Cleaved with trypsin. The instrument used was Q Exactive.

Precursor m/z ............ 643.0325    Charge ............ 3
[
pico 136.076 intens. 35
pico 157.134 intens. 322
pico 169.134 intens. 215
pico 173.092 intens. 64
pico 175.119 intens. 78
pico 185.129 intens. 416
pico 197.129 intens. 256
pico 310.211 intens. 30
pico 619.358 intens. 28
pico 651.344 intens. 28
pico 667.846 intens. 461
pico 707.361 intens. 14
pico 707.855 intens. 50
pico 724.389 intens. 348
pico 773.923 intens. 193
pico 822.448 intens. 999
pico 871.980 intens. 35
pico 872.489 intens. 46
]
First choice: AIVPVLPGREEFPYAIR, fairly high
Molecular formula: C91H143N23O23
Share of listed intensity explained: 96%
Backbone bonds with an ion: 7 of 16
Measured neutral mass: 1926.076 Da
Order taken from the database: A1-I2, P7-F12, P13-I16
Ions assigned: imm. Y = 136.076; a2 = 157.134; internal VP-CO = 169.134; y1 = 175.119; b2 = 185.129; internal VP = 197.129; internal IVP = 310.211; y5 = 619.358; y11 2+ = 667.846; y12 2+ = 724.389; y13 2+ = 773.923; y14 2+ = 822.448; y15 2+ = 871.980; y15 2+ isotope = 872.489